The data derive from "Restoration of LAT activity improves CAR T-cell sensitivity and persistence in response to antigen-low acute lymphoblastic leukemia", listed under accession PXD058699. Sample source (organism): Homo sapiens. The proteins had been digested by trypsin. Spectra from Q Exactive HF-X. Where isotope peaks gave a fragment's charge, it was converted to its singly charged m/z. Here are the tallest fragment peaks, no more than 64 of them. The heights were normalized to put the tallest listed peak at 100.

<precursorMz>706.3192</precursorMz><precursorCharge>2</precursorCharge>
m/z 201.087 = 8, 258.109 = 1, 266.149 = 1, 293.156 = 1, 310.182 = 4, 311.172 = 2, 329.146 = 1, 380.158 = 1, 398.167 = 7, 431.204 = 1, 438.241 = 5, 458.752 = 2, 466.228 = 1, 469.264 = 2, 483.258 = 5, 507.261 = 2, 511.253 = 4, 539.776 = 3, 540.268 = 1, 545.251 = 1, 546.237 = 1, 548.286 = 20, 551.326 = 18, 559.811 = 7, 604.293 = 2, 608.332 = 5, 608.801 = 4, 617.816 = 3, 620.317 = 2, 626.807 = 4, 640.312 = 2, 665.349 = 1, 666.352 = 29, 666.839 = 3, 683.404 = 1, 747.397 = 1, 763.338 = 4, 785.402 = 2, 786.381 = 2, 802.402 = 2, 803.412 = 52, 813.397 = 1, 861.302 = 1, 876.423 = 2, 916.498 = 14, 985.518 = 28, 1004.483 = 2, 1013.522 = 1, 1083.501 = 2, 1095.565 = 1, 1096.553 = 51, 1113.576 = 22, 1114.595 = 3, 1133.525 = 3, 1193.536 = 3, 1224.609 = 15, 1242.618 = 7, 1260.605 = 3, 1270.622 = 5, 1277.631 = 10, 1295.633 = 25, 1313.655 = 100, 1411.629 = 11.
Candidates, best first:
- AEQS(+79.97)LHDLQER(+6.02): 0.99
Chemical formula: C48[13C]6H89N18O24P
Precursor mass error: +0.2 ppm
Share of listed intensity explained: 45%
Cleavages seen: 8 of 10
From protein: Stromal interaction molecule 1 (STIM1, Q13586)
Protein's organism: Homo sapiens
Neutral mass: 1410.624 Da
Stretches of unproven order: A1-E2, E10-R11
Matched peaks: 201.087 -> b2; 258.109 -> int(EQ); 293.156 -> y2-NH3; 310.182 -> y2; 329.146 -> b3; 398.167 -> b4-H3PO4; 438.241 -> y3; 458.752 -> y7²⁺; 511.253 -> b5-H3PO4; 551.326 -> y4; 666.352 -> y5; 763.338 -> b7-H3PO4; 785.402 -> y6-H2O; 786.381 -> y6-NH3; 803.412 -> y6; 876.423 -> b8-H3PO4; 916.498 -> y7; 985.518 -> y8-H3PO4; 1004.483 -> b9-H3PO4; 1083.501 -> y8; 1113.576 -> y9-H3PO4; 1114.595 -> y9-H3PO4 M+1; 1133.525 -> b10-H3PO4; 1193.536 -> y9-H2O; 1242.618 -> y10-H3PO4; 1411.629 -> parent